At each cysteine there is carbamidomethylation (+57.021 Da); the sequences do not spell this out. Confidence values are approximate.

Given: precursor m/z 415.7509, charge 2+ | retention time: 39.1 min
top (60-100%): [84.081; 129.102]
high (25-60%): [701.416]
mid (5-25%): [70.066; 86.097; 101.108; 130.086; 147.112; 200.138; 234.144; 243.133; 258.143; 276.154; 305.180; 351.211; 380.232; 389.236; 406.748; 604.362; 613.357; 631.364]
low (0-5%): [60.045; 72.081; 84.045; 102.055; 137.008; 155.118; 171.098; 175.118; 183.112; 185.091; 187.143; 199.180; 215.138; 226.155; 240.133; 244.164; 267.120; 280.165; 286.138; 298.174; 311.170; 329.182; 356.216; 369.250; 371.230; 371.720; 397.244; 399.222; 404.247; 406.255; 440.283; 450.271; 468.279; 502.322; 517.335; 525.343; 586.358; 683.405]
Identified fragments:
imm(E-18)	84.045
imm(K-17)	84.081
imm(L/I)	86.097
imm(K)	101.108
imm(E)	102.055
y1-18	129.102
y1-17	130.086
y1	147.112
b2-17	183.112
b2	200.138
y2-18	258.143
y2	276.154
b3-18	311.170
b3	329.182
int. ELI	356.216
y3-18	371.230
y6-17^2	371.720
y6^2	380.232
y3	389.236
p-18^2	406.748
y4	502.322
y5-18	613.357
y5	631.364
Hits:
#1 AKELIEK | fairly confident, 90%
Modified residues: none | Share of listed intensity explained: 73% | Bonds covered: 6 of 6 | Observed mass: 829.487 Da

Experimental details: Species listed for the study: Macaca mulatta and Rattus norvegicus. Sample details: material: dorsolateral prefrontal cortex; time: 15.5 years of age; age group: young; extract: heat-stable fraction, total lysate (unenriched). Proteins were cut into peptides with trypsin. For these measurements the instrument was Q Exactive.